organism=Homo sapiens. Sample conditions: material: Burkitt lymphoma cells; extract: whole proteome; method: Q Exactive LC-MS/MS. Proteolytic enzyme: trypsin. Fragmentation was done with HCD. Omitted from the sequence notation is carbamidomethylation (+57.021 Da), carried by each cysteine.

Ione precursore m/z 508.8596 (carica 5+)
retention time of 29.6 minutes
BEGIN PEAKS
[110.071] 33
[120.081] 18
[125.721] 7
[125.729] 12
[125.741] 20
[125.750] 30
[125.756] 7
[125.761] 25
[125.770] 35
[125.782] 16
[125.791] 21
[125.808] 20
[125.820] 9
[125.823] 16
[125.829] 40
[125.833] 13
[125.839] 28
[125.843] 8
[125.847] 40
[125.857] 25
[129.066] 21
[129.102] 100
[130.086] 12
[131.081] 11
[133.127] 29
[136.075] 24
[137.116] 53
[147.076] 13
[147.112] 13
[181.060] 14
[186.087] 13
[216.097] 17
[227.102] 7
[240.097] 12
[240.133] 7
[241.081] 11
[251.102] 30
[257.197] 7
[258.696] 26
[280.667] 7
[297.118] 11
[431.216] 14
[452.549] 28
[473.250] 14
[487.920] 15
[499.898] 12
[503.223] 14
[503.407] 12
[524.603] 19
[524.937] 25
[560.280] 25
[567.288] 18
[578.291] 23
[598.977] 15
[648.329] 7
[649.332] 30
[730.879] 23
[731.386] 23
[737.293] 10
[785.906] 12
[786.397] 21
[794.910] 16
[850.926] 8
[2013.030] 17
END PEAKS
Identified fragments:
129.102 y_1-18
649.332 b_6
258.696 y_4^2
560.280 b_5-18
731.386 y_12^2+i
578.291 b_5
730.879 y_12^2
786.397 y_13-17^2
120.081 b_2-18^2
794.910 y_13^2
473.250 b_4-18
147.112 y_1
785.906 y_13-18^2
130.086 y_1-17
257.197 y_2-18
240.133 b_2-17
Candidate: KQFSSASSQQGQEEKEEDLKKK picked at isotope +1 - 90%
Chemical formula: C106H175N31O41; Precursor neutral mass: 2539.262 Da (M+1 peak)